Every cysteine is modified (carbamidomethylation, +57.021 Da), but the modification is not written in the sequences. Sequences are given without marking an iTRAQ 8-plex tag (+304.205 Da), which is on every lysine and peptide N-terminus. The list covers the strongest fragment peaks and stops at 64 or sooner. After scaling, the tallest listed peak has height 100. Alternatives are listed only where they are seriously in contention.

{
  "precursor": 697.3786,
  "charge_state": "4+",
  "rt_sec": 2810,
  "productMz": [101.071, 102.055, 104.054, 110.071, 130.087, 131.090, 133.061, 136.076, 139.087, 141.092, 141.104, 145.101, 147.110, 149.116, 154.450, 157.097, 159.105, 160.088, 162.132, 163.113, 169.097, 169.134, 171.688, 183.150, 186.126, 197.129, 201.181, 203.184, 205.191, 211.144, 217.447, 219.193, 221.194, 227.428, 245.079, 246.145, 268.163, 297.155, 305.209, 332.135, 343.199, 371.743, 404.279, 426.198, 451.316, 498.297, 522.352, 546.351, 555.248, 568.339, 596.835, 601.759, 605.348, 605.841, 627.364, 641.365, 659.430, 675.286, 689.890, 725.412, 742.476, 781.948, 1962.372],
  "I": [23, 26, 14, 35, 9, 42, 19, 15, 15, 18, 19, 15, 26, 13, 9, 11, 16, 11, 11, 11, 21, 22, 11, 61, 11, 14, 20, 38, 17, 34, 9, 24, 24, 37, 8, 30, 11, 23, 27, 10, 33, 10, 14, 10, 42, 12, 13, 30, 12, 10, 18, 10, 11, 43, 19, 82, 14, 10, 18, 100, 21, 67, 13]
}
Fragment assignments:
  133.061 y2 +GG
  246.145 y3 +L
  343.199 y4 +P
  498.297 b3^2 +EKE
  605.841 b5^2 +SQ
  641.365 b6^2 +A
  689.890 b7^2 +P
  725.412 b8^2 +A
  781.948 b9^2 +L
  596.835 b5-H2O^2
  268.163 int PLG
  297.155 int QAP
  426.198 int PAQE
  101.071 Q immonium
  102.055 E immonium
  104.054 M immonium
  305.209 intact tag
Candidate peptides: {"EKESQAPALPAQEEMPVPLGG": "strong"}
Modified residues: only the fixed ones
Chemical formula: C108[13C]14H200N30[15N]2O39S
Monoisotopic mass: 2785.4782 Da
Error: +2.6 ppm
Share of listed intensity explained: 39%
Bonds covered: 9 of 20
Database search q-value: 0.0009
Source protein: Apolipoprotein A-IV (APOA4, A0A452ED43)
Position in protein: 360-380
Precursor neutral mass: 2785.485 Da

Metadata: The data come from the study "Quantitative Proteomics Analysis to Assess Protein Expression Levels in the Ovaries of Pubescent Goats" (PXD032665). In terms of species, the sample is from Capra hircus. Ovarian proteins extracted, trypsin digested, iTRAQ labelled and pooled; Easy-nLC 1200 C18 nano-LC (60 min gradient) coupled to Orbitrap Exploris 480, nano-ESI positive, data-dependent acquisition with HCD. Recorded for this sample: strain: Anhui white goat; material: ovary; itraq mix: prepubertal and pubertal ovaries. Digestion was done with trypsin.